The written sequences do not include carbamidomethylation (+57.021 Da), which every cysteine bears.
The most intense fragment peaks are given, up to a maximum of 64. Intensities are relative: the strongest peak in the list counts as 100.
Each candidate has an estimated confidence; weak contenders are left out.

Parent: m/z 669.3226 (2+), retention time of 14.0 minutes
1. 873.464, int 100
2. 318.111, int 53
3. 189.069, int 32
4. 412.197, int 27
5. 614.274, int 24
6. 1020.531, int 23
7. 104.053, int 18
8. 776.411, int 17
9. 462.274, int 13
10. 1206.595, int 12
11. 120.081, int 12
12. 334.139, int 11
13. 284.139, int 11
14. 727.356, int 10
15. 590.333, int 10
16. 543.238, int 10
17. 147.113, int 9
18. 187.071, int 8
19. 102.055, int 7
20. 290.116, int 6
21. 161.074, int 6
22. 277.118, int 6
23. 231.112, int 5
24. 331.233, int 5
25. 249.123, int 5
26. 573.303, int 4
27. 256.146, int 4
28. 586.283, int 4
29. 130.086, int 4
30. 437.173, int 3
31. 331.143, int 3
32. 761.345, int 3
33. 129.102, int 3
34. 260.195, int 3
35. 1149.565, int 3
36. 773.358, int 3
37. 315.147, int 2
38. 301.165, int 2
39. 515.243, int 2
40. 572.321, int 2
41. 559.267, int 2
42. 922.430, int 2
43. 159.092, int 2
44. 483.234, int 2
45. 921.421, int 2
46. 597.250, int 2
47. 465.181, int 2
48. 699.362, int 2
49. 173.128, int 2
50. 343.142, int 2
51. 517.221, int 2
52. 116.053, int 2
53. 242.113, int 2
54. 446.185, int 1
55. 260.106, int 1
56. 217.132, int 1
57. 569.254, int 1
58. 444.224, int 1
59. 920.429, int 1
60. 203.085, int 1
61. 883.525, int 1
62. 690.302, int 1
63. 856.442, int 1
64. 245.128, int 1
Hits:
1) MGEFPWQMAIK [almost certain, 99%]
PTMs: none
Calculated mass: 1336.6308 Da
Intensity explained: 91%
Annotation:
1. 873.464, int 100 (y7)
2. 318.111, int 53 (b3)
3. 189.069, int 32 (b2)
4. 412.197, int 27 (internal PWQ)
5. 614.274, int 24 (internal PWQMA)
6. 1020.531, int 23 (y8)
7. 104.053, int 18 (immonium M)
8. 776.411, int 17 (y6)
9. 462.274, int 13 (y4)
10. 1206.595, int 12 (y10)
11. 120.081, int 12 (immonium F)
12. 334.139, int 11 (internal GEF)
13. 284.139, int 11 (internal PW)
14. 727.356, int 10 (internal PWQMAI)
15. 590.333, int 10 (y5)
16. 543.238, int 10 (internal PWQM)
17. 147.113, int 9 (y1)
18. 187.071, int 8 (internal GE)
19. 102.055, int 7 (immonium E)
20. 290.116, int 6 (a3)
21. 161.074, int 6 (a2)
22. 277.118, int 6 (internal EF)
23. 231.112, int 5 (?)
24. 331.233, int 5 (y3)
25. 249.123, int 5 (internal EF-CO)
26. 573.303, int 4 (y5-NH3)
27. 256.146, int 4 (internal PW-CO)
28. 586.283, int 4 (?)
29. 130.086, int 4 (y1-NH3)
30. 437.173, int 3 (?)
31. 331.143, int 3 (internal QMA)
32. 761.345, int 3 (?)
33. 129.102, int 3 (y1-H2O)
34. 260.195, int 3 (y2)
35. 1149.565, int 3 (y9)
36. 773.358, int 3 (?)
37. 315.147, int 2 (internal WQ)
38. 301.165, int 2 (?)
39. 515.243, int 2 (?)
40. 572.321, int 2 (?)
41. 559.267, int 2 (internal FPWQ)
42. 922.430, int 2 (?)
43. 159.092, int 2 (immonium W)
44. 483.234, int 2 (?)
45. 921.421, int 2 (?)
46. 597.250, int 2 (?)
47. 465.181, int 2 (b4)
48. 699.362, int 2 (?)
49. 173.128, int 2 (?)
50. 343.142, int 2 (?)
51. 517.221, int 2 (internal WQMA)
52. 116.053, int 2 (?)
53. 242.113, int 2 (?)
54. 446.185, int 1 (internal WQM)
55. 260.106, int 1 (internal QM)
56. 217.132, int 1 (internal FP-CO)
57. 569.254, int 1 (?)
58. 444.224, int 1 (internal QMAI)
59. 920.429, int 1 (?)
60. 203.085, int 1 (internal MA)
61. 883.525, int 1 (?)
62. 690.302, int 1 (?)
63. 856.442, int 1 (y7-NH3)
64. 245.128, int 1 (internal FP)

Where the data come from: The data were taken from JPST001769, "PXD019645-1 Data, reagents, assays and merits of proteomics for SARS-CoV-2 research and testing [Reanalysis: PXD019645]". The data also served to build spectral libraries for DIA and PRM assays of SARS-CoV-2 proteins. Proteins were proteolysed with trypsin. The peptides were measured on Orbitrap Fusion Lumos.